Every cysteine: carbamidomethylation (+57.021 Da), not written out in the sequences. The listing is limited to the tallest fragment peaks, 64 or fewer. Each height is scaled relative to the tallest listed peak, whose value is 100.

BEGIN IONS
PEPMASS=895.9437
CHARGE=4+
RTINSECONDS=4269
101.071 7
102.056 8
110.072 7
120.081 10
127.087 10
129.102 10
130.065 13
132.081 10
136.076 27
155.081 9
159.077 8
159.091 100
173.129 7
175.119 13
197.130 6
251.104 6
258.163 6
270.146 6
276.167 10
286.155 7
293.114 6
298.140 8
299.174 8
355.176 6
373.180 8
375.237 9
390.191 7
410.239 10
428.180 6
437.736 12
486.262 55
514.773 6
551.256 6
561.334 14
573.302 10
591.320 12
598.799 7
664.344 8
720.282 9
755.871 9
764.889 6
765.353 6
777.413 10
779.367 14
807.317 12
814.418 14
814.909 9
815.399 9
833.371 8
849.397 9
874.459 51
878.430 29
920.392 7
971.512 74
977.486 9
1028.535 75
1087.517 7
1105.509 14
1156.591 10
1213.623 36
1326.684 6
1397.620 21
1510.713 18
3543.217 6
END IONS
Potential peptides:
#1 YSIGGLSPNSEYEIWVSAVN(+0.98)SIGQGPPSESVVTR, 0.85
#2 YSIGGLSPNSEYEIWVSAVNSIGQGPPSESVVTR at M+1, 0.05
Either deamidation, or the instrument picked a heavier isotope.
PTMs: deamidation on N20 | Monoisotopic mass: 3579.7369 Da | Backbone bonds with an ion: 18 of 33 | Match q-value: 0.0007 | Residues whose order the peaks leave open: Y1-S2, I3-L6, S7-E11, Y12-E13, W15-A18, N20-S21, S28-E29, S30-V31
Peak assignments (top candidate): 101.07 [Imm-Q] | 102.06 [Imm-E] | 127.09 [int GP-CO] | 136.08 [Imm-Y] | 155.08 [int GP] | 159.08 [int SA] | 159.09 [Imm-W] | 175.12 [y1] | 251.10 [b2] | 258.16 [int WV-CO] | 276.17 [y2] | 286.16 [int WV] | 293.11 [int EY] | 299.17 [int IGQ] | 375.24 [y3] | 428.18 [int PNSE] | 437.74 [y8++] | 486.26 [y9++] | 514.77 [y10++] | 561.33 [y5] | 573.30 [b6-H2O] | 591.32 [b6] | 598.80 [y12-NH3++] | 720.28 [int PNSEYE] | 755.87 [y15-H2O++] | 764.89 [y15++] | 777.41 [y7] | 814.42 [y16++] | 874.46 [y8] | 971.51 [y9] | 1028.54 [y10] | 1087.52 [b11-H2O] | 1105.51 [b11] | 1156.59 [y11] | 1213.62 [y12] | 1326.68 [y13] | 1397.62 [b13] | 1510.71 [b14]

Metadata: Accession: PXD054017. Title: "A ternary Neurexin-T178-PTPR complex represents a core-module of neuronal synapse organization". Organisms in this study: Mus musculus and Rattus norvegicus. Proteins were subjected to digestion with trypsin.